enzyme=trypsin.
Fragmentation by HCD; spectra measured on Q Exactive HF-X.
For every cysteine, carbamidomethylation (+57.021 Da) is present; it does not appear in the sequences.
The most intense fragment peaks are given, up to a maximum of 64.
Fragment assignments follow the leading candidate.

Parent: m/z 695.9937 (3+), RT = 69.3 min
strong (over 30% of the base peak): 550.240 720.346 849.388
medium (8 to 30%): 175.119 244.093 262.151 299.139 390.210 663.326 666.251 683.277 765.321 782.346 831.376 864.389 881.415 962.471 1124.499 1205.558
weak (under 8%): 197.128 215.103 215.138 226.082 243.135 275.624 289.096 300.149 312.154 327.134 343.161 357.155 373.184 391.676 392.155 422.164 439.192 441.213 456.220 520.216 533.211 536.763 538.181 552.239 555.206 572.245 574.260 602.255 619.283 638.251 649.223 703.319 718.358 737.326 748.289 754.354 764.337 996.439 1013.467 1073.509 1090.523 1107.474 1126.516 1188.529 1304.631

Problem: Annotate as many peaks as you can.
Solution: 849.388 -> y7; 720.346 -> y6; 550.240 -> y4; 962.471 -> y8; 244.093 -> int(DQ); 782.346 -> b7; 299.139 -> a2; 683.277 -> b6; 1205.558 -> y10; 765.321 -> b7-NH3; 390.210 -> y3; 666.251 -> b6-NH3; 663.326 -> y5; 1124.499 -> b10; 262.151 -> y2; 831.376 -> y7-H2O; 864.389 -> b8-NH3; 881.415 -> b8; 175.119 -> y1; 215.103 -> int(VD); 343.161 -> int(VDQ); 1107.474 -> b10-NH3; 327.134 -> b2; 1304.631 -> y11; 996.439 -> b9; 1090.523 -> y9; 1073.509 -> y9-NH3; 533.211 -> y4-NH3; 243.135 -> int(IE); 275.624 -> y4^2; 289.096 -> int(CQ); 373.184 -> y3-NH3; 754.354 -> a7; 392.155 -> int(YGGN); 215.138 -> int(IE-CO); 703.319 -> y6-NH3; 764.337 -> b7-H2O; 536.763 -> y9-H2O^2; 1188.529 -> y10-NH3

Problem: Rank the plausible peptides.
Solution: YYGGNQVVDQIEGLCQSR, probability 99%

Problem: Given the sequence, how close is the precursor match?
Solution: From the calculated m/z, 695.9935, an error of +0.3 ppm follows.